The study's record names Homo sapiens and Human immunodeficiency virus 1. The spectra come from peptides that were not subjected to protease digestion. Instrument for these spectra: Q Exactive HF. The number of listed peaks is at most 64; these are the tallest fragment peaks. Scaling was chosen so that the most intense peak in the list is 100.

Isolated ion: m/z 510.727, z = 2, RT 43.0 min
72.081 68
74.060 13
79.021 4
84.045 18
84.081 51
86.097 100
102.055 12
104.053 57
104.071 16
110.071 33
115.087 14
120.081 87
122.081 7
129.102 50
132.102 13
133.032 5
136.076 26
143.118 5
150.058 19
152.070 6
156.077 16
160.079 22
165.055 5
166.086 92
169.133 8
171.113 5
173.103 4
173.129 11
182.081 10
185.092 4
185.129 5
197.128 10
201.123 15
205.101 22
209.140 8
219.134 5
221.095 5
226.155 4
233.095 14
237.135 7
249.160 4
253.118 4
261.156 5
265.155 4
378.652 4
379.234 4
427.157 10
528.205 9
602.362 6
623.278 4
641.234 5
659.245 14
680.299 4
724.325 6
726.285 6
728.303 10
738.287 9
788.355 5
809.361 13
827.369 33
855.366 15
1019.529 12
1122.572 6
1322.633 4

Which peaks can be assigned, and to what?
y1	166.086
y2	265.155
y7	788.355
b2	233.095
b6	659.245
b7 2+	378.652
b8	855.366
b6-H2O	641.234
b7-H2O	738.287
a2	205.101
a8	827.369
int SDHS	427.157
V immonium	72.081
T immonium	74.060
M immonium	104.053
H immonium	110.071
F immonium	120.081

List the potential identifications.
MTSDHSPVF
Confidence: very strong

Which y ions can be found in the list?
y1, y2 and y7.